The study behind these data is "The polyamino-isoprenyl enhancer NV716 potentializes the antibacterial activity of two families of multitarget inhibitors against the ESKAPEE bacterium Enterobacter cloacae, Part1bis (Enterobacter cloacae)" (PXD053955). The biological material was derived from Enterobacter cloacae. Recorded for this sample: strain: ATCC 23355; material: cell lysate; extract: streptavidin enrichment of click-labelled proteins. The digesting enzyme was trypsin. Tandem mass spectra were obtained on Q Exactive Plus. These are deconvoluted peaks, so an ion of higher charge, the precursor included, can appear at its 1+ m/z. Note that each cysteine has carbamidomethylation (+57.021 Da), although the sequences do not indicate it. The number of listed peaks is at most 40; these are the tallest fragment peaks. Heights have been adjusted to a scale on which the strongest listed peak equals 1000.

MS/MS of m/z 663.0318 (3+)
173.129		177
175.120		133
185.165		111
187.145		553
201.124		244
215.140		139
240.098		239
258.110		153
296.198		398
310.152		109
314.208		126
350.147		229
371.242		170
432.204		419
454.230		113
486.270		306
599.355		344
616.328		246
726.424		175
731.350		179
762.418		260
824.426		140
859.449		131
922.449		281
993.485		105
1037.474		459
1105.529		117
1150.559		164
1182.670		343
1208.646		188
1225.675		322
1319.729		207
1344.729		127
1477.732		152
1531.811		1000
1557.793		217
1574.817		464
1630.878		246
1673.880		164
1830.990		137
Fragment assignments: nothing assigned
Assignment: unassigned
Observed mass: 1986.074 Da